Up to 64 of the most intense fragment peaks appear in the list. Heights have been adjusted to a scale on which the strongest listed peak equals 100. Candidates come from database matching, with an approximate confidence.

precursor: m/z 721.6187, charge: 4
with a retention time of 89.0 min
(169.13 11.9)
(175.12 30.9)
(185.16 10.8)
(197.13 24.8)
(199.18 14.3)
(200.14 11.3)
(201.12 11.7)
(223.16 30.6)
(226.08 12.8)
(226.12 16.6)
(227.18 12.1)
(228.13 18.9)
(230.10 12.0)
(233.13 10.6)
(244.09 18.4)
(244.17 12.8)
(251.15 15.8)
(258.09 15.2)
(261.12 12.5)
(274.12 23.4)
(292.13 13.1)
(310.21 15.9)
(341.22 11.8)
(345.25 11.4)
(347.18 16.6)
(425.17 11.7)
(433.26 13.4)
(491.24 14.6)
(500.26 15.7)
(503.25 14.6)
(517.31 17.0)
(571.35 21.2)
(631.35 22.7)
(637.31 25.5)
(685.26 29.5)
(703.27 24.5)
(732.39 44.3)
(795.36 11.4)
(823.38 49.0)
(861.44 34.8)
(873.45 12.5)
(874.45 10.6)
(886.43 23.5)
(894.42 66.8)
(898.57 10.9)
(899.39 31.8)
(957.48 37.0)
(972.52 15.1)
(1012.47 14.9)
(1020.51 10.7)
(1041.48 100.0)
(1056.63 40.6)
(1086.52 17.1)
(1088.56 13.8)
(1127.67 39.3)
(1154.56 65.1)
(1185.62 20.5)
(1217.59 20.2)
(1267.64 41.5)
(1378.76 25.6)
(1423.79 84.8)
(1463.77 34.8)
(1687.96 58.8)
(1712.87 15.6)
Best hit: LVGSIVEPYYQYQSAPGAVETNSAALR
Probability: 0.90
Modifications: none
Molecular formula: C129H199N33O42
Mass error: +0.2 ppm
Share of listed intensity explained: 13%
Bond coverage: 7 of 26
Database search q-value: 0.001
Observed mass: 2882.446 Da
Ions assigned:
(169.13 11.9) ?
(175.12 30.9) y1
(185.16 10.8) a2
(197.13 24.8) ?
(199.18 14.3) ?
(200.14 11.3) ?
(201.12 11.7) ?
(223.16 30.6) ?
(226.08 12.8) ?
(226.12 16.6) ?
(227.18 12.1) ?
(228.13 18.9) ?
(230.10 12.0) ?
(233.13 10.6) ?
(244.09 18.4) ?
(244.17 12.8) ?
(251.15 15.8) ?
(258.09 15.2) ?
(261.12 12.5) ?
(274.12 23.4) ?
(292.13 13.1) ?
(310.21 15.9) ?
(341.22 11.8) ?
(345.25 11.4) ?
(347.18 16.6) ?
(425.17 11.7) ?
(433.26 13.4) ?
(491.24 14.6) ?
(500.26 15.7) ?
(503.25 14.6) ?
(517.31 17.0) y5
(571.35 21.2) ?
(631.35 22.7) y6
(637.31 25.5) ?
(685.26 29.5) ?
(703.27 24.5) ?
(732.39 44.3) y7
(795.36 11.4) ?
(823.38 49.0) ?
(861.44 34.8) y8
(873.45 12.5) ?
(874.45 10.6) ?
(886.43 23.5) ?
(894.42 66.8) ?
(898.57 10.9) ?
(899.39 31.8) ?
(957.48 37.0) ?
(972.52 15.1) ?
(1012.47 14.9) ?
(1020.51 10.7) ?
(1041.48 100.0) ?
(1056.63 40.6) ?
(1086.52 17.1) ?
(1088.56 13.8) y11
(1127.67 39.3) ?
(1154.56 65.1) ?
(1185.62 20.5) y12
(1217.59 20.2) ?
(1267.64 41.5) ?
(1378.76 25.6) ?
(1423.79 84.8) ?
(1463.77 34.8) ?
(1687.96 58.8) ?
(1712.87 15.6) ?

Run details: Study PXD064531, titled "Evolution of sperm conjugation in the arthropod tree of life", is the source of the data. Sample details: organism: Cuerna striata; material: spermatostyles (pooled from several males); extract: SDS-PAGE gel slice, in-gel tryptic digest; fraction: gel slice 3. The proteins underwent trypsin digestion. Run on Orbitrap Fusion Lumos.